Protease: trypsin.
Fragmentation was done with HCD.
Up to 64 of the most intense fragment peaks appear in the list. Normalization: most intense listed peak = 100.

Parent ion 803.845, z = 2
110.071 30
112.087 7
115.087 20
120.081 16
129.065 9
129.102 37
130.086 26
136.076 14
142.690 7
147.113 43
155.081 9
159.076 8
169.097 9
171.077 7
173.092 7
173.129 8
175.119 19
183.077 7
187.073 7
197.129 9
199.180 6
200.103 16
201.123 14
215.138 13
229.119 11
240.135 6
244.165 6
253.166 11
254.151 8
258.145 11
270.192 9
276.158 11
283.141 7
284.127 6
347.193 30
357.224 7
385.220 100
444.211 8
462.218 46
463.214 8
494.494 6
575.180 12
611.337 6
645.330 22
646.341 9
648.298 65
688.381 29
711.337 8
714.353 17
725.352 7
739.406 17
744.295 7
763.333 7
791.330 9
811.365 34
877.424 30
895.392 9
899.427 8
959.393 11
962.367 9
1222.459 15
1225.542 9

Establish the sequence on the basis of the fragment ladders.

The precursor at m/z 803.845 with charge 2+ has a neutral mass of 1605.675 Da.

y ladder as read from the C-terminus, with water plus a proton (19.018) as the base:
y1 147.113: +128.095 = K
y2 276.158: +129.045 = E
y3 347.193: +71.035 = A
y4 462.218: +115.025 = D
y5 648.298: +186.080 = W
y6 811.365: +163.067 = Y
y7 962.367: +151.002 = C(+47.98)
Subtract the last y ion from the whole peptide (MH+): 644.32 = an unresolved gap

b ions in order from the N-terminus, measured from a proton (1.007):
b2 229.119: +228.112 = a gap, perhaps D + L/I, or E + V, or M + P
b3 385.220: +156.101 = R
b5 645.330: +260.110 = a gap, perhaps L/I + M(+15.99), or P + Y
b(n) 959.393: +314.063 = an unresolved gap

Result: {228.112}R{260.110}C(+47.98)YWDAEK, incomplete where a mass is shown.

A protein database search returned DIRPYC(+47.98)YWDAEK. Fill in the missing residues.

DI accounts for the 228.112 gap (calc. 228.111).
PY accounts for the 260.110 gap (calc. 260.116).
Whole peptide: calculated 1605.677 Da, measured 1605.675.

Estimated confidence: fairly high, 90%
Annotated peaks: 147.113 y1; 276.158 y2; 347.193 y3; 462.218 y4; 648.298 y5; 811.365 y6; 962.367 y7; 1222.459 y9; 229.119 b2; 385.220 b3; 645.330 b5; 959.393 b7; 129.102 y1-H2O; 130.086 y1-NH3; 258.145 y2-H2O; 444.211 y4-H2O; 201.123 a2; 357.224 a3; 159.076 internal DA-CO; 187.073 internal DA; 270.192 internal IR; 575.180 internal PYC(+47.98)Y; 112.087 Imm-R-NH3; 136.076 Imm-Y